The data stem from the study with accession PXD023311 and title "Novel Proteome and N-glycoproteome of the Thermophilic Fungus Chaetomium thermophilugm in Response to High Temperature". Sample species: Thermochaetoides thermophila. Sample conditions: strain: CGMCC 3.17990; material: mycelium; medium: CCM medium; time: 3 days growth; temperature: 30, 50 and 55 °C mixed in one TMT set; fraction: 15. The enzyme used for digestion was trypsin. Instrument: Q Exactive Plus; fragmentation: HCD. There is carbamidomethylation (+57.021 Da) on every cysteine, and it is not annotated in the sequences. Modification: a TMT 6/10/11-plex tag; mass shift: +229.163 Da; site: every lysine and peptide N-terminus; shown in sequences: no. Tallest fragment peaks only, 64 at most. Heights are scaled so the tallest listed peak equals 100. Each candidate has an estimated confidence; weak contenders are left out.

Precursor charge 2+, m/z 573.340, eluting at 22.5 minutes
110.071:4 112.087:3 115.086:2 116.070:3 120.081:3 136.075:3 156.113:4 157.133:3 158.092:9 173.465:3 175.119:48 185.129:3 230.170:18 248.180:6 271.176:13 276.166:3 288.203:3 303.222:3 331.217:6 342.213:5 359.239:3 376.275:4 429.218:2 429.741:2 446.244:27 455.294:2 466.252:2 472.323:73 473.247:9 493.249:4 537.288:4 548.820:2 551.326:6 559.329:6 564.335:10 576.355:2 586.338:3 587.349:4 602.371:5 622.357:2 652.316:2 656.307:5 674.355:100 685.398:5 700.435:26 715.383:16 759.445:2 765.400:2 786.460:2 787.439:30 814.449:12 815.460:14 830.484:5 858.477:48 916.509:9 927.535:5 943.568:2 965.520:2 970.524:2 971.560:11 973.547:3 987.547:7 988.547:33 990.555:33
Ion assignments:
175.12  y1
288.20  y2
359.24  y3
472.32  y4
587.35  y5
700.44  y6
815.46  y7
331.22  b1
446.24  b2
559.33  b3
674.36  b4
787.44  b5
858.48  b6
971.56  b7
158.09  y1-NH3
271.18  y2-NH3
342.21  y3-NH3
455.29  y4-NH3
303.22  a1
759.45  a5
830.48  a6
943.57  a7
564.34  prec-H2O^2
157.13  internal-LA-CO
185.13  internal-LA
112.09  imm(R-NH3)
230.17  intact tag
Peptide candidates:
- TDLDLALR: 99%
Mods: only the fixed ones
Chemical formula: C47[13C]4H89N12[15N]O16
Theoretical neutral mass: 1144.6655 Da
Intensity explained: 69%
Bonds covered: 7 of 7
Organism: Chaetomium thermophilum
Residues whose order the peaks leave open: none